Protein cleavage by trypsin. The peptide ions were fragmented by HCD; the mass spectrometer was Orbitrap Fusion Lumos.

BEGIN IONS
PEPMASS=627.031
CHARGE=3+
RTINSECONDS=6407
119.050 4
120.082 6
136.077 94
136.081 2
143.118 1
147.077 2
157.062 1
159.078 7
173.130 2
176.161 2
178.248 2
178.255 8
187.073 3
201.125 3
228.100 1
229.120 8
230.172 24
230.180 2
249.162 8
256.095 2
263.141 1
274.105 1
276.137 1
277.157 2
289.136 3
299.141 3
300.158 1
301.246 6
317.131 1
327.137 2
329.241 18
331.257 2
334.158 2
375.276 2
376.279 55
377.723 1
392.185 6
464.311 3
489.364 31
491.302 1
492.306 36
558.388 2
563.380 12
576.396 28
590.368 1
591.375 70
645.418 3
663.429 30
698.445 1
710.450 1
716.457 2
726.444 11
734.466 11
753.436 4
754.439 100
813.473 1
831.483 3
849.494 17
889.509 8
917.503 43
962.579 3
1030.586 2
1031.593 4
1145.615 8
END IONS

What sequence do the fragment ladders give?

The neutral mass is 1878.071 Da for the 3+ precursor at m/z 627.031.

The y ladder begins at 19.018 (water plus a proton) and is read from the C-terminus:
y1 376.279: +357.261 = K(+229.16)
y2 489.364: +113.085 = L/I
y3 576.396: +87.032 = S
y4 663.429: +87.033 = S
y5 734.466: +71.037 = A
y6 849.494: +115.028 = D
y7 962.579: +113.085 = L/I
The gap from the last y ion to the whole peptide (MH+) is 916.50, which corresponds to a stretch of undetermined residues

b series read N-terminus first; origin at a proton (1.007):
b1 329.241: +328.234 = V with the terminal +229.16
b2 492.306: +163.065 = Y
b3 591.375: +99.069 = V
b4 754.439: +163.064 = Y
b5 917.503: +163.064 = Y
b6 1030.586: +113.083 = L/I
b7 1145.615: +115.029 = D

The assignment is (tmt)-VYVYYIDASSLK(tmt), and calculation gives its mass as 1878.054 Da. The steps do not tell L from I, so the letters chosen there are not shown by the ladders.

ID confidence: 99%
Annotated peaks: 376.279 (y1); 489.364 (y2); 576.396 (y3); 663.429 (y4); 734.466 (y5); 849.494 (y6); 962.579 (y7); 329.241 (b1); 492.306 (b2); 591.375 (b3); 754.439 (b4); 917.503 (b5); 1030.586 (b6); 1145.615 (b7); 558.388 (y3-H2O); 645.418 (y4-H2O); 716.457 (y5-H2O); 831.483 (y6-H2O); 301.246 (a1); 464.311 (a2); 563.380 (a3); 726.444 (a4); 889.509 (a5); 159.078 (int AS); 173.130 (int SL-CO); 187.073 (int DA); 201.125 (int SL); 229.120 (int ID); 249.162 (int YI-CO); 256.095 (int DAS-H2O); 263.141 (int YV); 274.105 (int DAS); 277.157 (int YI); 299.141 (int YY-CO); 300.158 (int IDA); 327.137 (int YY); 392.185 (int YID); 136.077 (imm(Y)); 230.172 (cleaved tag)